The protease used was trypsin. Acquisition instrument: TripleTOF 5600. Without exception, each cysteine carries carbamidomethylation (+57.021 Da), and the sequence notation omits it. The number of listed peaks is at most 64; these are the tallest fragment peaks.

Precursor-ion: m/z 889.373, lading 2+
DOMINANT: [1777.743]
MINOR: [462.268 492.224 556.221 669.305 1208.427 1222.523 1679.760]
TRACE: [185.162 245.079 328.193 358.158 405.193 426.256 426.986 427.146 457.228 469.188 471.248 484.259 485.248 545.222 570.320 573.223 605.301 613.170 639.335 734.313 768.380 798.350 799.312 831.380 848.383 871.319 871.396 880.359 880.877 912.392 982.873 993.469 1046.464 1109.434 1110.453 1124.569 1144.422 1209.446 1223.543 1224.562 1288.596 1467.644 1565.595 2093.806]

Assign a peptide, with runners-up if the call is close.
VLDELS(ph)ENEISM(ox)M(ox)R
Est. probability: 0.99

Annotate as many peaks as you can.
1777.743 is prec | 556.221 is y4 | 1208.427 is y9 | 1222.523 is b10 | 492.224 is y4-CH4SO | 669.305 is y5 | 912.392 is y7 | 457.228 is b4 | 328.193 is b3 | 1110.453 is y9-H3PO4 | 798.350 is y6 | 734.313 is y12-H3PO4++ | 880.359 is prec-H2O++ | 1223.543 is y10-H3PO4 | 570.320 is b5 | 768.380 is b7-H3PO4 | 358.158 is internal LDE | 1109.434 is b9 | 471.248 is internal LDEL | 639.335 is b6-H3PO4 | 405.193 is y3-CH4SO | 469.188 is y3 | 185.162 is a2 | 1565.595 is y12

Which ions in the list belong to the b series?
b3, b4, b5, b9 and b10.

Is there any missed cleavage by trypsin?
Count: 0.

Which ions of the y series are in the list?
y3, y4, y5, y6, y7, y9 and y12.